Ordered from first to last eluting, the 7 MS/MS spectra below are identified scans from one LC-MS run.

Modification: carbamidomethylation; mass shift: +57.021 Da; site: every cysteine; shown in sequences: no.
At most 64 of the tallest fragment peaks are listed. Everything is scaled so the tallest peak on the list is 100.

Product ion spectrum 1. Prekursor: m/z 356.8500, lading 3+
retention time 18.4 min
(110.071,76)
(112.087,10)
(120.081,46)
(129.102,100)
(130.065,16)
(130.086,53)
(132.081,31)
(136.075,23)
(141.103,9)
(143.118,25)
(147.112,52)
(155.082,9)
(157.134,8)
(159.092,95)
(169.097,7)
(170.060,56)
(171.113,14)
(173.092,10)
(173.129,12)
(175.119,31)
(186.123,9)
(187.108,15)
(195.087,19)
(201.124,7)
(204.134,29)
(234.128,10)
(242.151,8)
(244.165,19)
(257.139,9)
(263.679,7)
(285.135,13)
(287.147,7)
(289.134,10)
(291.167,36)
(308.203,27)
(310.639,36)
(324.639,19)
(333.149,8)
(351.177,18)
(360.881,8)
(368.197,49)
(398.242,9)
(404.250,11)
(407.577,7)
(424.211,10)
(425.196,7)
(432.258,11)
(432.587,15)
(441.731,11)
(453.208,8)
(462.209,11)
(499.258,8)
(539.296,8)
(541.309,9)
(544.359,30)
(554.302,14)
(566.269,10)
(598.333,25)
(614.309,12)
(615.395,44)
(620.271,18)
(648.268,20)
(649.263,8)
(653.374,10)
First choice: WFHGHLSGK
Certainty: 99%
Not ruled out: none
Backbone bonds with an ion: 8 of 8
Measured neutral mass: 1067.528 Da
Fragment ions:
* 110.071 = H immonium
* 120.081 = F immonium
* 129.102 = y1-H2O
* 130.086 = y1-NH3
* 147.112 = y1
* 159.092 = W immonium
* 173.129 = internal LS-CO
* 186.123 = y2-H2O
* 187.108 = y2-NH3
* 195.087 = internal HG
* 201.124 = internal LS
* 204.134 = y2
* 257.139 = internal FH-CO
* 285.135 = internal FH
* 291.167 = y3
* 333.149 = b5^2
* 351.177 = p-NH3^3
* 368.197 = y7^2
* 404.250 = y4
* 424.211 = b7-H2O^2
* 441.731 = y8^2
* 453.208 = b3-H2O
* 541.309 = y5
* 598.333 = y6

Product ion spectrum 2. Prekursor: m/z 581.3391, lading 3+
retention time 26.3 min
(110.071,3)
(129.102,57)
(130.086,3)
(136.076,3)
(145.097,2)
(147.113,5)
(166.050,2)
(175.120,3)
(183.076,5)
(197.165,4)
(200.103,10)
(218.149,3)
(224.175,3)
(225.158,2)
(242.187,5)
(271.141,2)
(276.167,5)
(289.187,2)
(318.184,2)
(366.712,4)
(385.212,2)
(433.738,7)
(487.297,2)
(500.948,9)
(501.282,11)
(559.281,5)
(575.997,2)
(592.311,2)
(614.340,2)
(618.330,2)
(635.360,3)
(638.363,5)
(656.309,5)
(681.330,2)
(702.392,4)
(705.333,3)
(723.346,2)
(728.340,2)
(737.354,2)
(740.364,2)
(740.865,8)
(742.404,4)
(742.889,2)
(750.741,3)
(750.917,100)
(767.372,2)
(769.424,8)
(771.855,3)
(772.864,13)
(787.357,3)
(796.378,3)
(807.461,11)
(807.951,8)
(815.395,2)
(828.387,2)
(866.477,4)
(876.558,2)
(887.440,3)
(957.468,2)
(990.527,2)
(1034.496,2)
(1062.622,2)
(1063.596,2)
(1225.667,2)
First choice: KLPQGRPVPPLGPETR
Certainty: 99%
Not ruled out: none
Backbone bonds with an ion: 9 of 15
Measured neutral mass: 1740.995 Da
Fragment ions:
* 175.120 = y1
* 224.175 = b2-H2O
* 225.158 = b2-NH3
* 242.187 = b2
* 271.141 = y5-H2O^2
* 276.167 = y2
* 385.212 = y7^2
* 433.738 = y8^2
* 487.297 = b9^2
* 500.948 = y14^3
* 501.282 = y14^3 isotope
* 559.281 = y5
* 635.360 = internal PQGRPV
* 638.363 = y12^2
* 702.392 = y13^2
* 742.404 = y14-NH3^2
* 750.917 = y14^2
* 769.424 = y7
* 807.461 = y15^2
* 866.477 = y8
* 876.558 = b8

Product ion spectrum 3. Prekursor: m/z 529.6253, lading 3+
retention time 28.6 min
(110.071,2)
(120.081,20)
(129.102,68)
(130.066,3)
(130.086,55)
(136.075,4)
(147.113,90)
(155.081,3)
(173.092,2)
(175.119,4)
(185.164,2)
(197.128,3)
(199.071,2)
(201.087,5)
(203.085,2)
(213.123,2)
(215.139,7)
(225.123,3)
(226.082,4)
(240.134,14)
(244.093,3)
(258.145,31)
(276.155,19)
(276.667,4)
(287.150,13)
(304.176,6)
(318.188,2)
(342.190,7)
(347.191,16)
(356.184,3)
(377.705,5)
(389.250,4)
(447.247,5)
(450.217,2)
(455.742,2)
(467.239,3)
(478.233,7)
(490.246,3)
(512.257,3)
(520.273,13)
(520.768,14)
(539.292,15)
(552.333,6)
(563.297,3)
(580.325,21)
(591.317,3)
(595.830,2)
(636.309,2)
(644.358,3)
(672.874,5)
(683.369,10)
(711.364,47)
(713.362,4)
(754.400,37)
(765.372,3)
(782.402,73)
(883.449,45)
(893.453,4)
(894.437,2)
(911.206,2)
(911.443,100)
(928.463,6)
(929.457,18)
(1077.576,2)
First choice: ELGPLPSHDAGRLPK
Certainty: 90%
Not ruled out: none
Backbone bonds with an ion: 6 of 14
Protein's organism: Mus musculus
Measured neutral mass: 1585.854 Da
Fragment ions:
* 110.071 = H immonium
* 129.102 = y1-H2O
* 130.086 = y1-NH3
* 147.113 = y1
* 215.139 = a2
* 225.123 = b2-H2O
* 244.093 = internal DAG
* 447.247 = y8^2
* 539.292 = y10^2
* 595.830 = y11^2
* 644.358 = y12^2
* 672.874 = y13^2
* 928.463 = b9-H2O
* 1077.576 = y10
Another precursor seems to contribute: FRYLMAEK (2+, m/z 529.28): y2 276.155, b2 304.176, y3 347.191, b3 467.239, y4 478.233, b4 580.325, y5 591.317, b5 711.364, b6 782.402, b7 911.443

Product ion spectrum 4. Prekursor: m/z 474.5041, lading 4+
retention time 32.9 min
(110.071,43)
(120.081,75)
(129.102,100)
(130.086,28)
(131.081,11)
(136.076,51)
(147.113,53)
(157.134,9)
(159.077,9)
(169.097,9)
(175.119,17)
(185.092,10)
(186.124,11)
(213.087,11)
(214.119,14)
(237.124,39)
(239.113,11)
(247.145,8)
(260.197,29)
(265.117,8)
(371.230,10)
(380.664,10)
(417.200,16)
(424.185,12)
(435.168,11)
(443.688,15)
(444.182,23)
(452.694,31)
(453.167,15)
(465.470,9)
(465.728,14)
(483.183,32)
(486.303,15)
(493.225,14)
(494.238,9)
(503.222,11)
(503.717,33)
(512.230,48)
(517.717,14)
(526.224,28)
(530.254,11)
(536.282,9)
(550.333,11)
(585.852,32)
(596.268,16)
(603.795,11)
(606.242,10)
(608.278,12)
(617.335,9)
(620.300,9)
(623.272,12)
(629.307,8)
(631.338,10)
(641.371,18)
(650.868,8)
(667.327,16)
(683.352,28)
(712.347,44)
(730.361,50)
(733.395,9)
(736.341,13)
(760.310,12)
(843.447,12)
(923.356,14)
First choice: THEDIEAQIREIQGKK
Certainty: 90%
Not ruled out: none
Backbone bonds with an ion: 7 of 15
Measured neutral mass: 1893.987 Da
Fragment ions:
* 110.071 = H immonium
* 129.102 = y1-H2O
* 130.086 = y1-NH3
* 147.113 = y1
* 239.113 = b2
* 483.183 = b4
* 486.303 = y8^2
* 550.333 = y9^2
* 585.852 = y10^2
* 596.268 = b5
* 641.371 = y11-H2O^2

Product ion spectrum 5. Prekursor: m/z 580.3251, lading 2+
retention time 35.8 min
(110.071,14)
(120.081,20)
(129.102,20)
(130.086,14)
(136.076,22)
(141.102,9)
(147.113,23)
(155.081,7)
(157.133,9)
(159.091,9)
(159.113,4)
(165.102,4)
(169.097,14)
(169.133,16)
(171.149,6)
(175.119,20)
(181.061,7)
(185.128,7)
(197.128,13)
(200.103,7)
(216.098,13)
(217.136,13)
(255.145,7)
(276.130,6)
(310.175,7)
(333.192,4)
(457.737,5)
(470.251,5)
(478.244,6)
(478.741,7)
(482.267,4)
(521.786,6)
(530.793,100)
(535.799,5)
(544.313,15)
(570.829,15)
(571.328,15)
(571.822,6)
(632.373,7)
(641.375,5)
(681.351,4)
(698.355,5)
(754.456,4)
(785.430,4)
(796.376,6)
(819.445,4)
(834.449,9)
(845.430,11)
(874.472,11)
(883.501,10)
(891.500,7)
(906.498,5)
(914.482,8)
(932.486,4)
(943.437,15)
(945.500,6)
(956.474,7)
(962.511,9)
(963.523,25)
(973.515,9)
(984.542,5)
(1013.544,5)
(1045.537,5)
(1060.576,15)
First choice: VPGFDRVLEK
Certainty: 90%
Not ruled out: none
Backbone bonds with an ion: 4 of 9
Protein's organism: Mus musculus
Measured neutral mass: 1158.636 Da
Fragment ions:
* 120.081 = F immonium
* 129.102 = y1-H2O
* 130.086 = y1-NH3
* 147.113 = y1
* 169.133 = a2
* 197.128 = b2
* 482.267 = y8^2
* 521.786 = y9-H2O^2
* 530.793 = y9^2
* 571.328 = p-H2O^2
* 906.498 = y7
* 963.523 = y8
* 1013.544 = b9
* 1060.576 = y9

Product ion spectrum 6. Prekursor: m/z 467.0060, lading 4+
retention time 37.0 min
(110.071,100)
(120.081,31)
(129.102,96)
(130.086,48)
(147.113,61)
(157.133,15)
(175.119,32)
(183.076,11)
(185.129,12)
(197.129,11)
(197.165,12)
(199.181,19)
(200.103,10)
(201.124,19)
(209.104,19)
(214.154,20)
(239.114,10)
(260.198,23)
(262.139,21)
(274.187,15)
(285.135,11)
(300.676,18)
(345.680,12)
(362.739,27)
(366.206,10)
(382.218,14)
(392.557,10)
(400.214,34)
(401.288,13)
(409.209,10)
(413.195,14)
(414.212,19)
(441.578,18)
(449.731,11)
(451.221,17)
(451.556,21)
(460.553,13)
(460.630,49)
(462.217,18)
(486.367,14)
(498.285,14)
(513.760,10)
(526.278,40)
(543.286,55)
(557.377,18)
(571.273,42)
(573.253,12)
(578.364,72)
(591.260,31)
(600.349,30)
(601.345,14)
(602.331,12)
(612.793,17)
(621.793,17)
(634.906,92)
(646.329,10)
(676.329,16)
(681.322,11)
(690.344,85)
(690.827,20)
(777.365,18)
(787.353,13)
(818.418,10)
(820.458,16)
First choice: ASRLDFHAQDTHLILK
Certainty: 99%
Not ruled out: none
Backbone bonds with an ion: 10 of 15
Protein's organism: Mus musculus
Measured neutral mass: 1863.995 Da
Fragment ions:
* 110.071 = H immonium
* 120.081 = F immonium
* 129.102 = y1-H2O
* 130.086 = y1-NH3
* 147.113 = y1
* 260.198 = y2
* 345.680 = b6^2
* 362.739 = y6^2
* 392.557 = y10^3
* 414.212 = b7^2
* 441.578 = y11^3
* 449.731 = b8^2
* 460.553 = b12^3
* 486.367 = y4
* 513.760 = b9^2
* 543.286 = b5
* 571.273 = b10^2
* 612.793 = b11-H2O^2
* 621.793 = b11^2
* 681.322 = b12-H2O^2

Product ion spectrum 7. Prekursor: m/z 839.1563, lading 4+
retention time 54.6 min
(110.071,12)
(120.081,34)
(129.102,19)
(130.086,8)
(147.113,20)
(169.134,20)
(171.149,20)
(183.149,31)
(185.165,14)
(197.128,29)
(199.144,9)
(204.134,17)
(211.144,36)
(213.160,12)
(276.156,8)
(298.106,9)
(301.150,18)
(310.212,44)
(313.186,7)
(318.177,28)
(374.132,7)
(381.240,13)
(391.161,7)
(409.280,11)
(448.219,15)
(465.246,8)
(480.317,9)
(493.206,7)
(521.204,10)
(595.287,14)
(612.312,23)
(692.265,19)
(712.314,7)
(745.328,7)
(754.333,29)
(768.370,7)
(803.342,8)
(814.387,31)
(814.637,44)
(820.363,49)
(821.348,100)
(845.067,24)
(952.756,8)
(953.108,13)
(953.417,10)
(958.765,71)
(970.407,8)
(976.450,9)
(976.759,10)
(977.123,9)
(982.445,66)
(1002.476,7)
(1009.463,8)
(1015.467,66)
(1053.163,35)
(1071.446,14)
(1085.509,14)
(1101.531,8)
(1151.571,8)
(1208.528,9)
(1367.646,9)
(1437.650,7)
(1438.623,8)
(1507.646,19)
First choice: VPLVAPEDLRDDVIENAPTTHTEEYSGEEK
Certainty: 90%
Not ruled out: none
Backbone bonds with an ion: 12 of 29
Protein's organism: Mus musculus
Measured neutral mass: 3352.596 Da
Fragment ions:
* 110.071 = H immonium
* 129.102 = y1-H2O
* 130.086 = y1-NH3
* 147.113 = y1
* 169.134 = a2
* 183.149 = internal PL-CO
* 185.165 = internal LV-CO
* 197.128 = b2
* 211.144 = internal PL
* 213.160 = internal LV
* 276.156 = y2
* 310.212 = b3
* 409.280 = b4
* 480.317 = b5
* 712.314 = y6
* 745.328 = y13-H2O^2
* 754.333 = y13^2
* 814.387 = y29^4
* 814.637 = y29^4 isotope
* 845.067 = y22^3
* 958.765 = y25^3
* 970.407 = y8
* 982.445 = y26^3
* 1015.467 = y27^3
* 1053.163 = y28^3
* 1071.446 = y9
* 1085.509 = y29^3
* 1437.650 = y25^2
* 1507.646 = y13

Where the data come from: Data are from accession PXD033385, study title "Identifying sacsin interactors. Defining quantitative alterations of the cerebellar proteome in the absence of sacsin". The study covers Homo sapiens and Mus musculus. Cleavage enzyme: trypsin. Fragmented using HCD.